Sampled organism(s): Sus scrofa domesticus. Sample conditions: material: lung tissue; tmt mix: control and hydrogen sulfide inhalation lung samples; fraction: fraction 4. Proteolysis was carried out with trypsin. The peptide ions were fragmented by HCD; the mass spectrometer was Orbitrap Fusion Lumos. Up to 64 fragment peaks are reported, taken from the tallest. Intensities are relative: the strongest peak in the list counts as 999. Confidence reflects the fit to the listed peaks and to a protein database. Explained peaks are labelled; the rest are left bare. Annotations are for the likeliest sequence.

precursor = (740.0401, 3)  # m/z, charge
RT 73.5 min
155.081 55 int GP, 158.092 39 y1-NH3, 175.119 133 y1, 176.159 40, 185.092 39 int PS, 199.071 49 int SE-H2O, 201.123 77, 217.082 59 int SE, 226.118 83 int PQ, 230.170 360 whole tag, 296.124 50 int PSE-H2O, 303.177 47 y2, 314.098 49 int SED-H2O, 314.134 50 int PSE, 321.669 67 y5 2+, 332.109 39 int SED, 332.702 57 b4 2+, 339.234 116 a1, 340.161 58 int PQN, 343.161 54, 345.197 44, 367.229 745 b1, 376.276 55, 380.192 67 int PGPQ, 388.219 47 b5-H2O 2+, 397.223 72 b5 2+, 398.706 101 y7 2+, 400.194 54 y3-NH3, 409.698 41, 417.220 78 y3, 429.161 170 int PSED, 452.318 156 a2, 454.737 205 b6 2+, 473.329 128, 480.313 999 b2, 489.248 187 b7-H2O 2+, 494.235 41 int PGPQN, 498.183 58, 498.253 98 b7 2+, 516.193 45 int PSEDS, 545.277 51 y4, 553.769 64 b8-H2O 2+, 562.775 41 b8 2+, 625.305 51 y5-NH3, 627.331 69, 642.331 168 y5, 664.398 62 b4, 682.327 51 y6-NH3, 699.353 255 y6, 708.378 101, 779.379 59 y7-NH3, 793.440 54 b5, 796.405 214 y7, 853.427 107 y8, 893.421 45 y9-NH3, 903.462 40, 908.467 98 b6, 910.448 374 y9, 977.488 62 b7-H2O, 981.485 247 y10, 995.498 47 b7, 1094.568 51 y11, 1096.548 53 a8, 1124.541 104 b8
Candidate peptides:
1. [+229.1629]-HIPSEDSELAGGPGPQNQR, 0.99
Modifications: a TMT 6/10/11-plex tag on the N-terminus | Elemental formula: C90[13C]4H149N28[15N]O33 | Calculated monoisotopic mass: 2217.0977 Da | Mass error: +0.3 ppm | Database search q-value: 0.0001 | Observed mass: 2217.098 Da | Order not fixed by the main ion series: P3-S4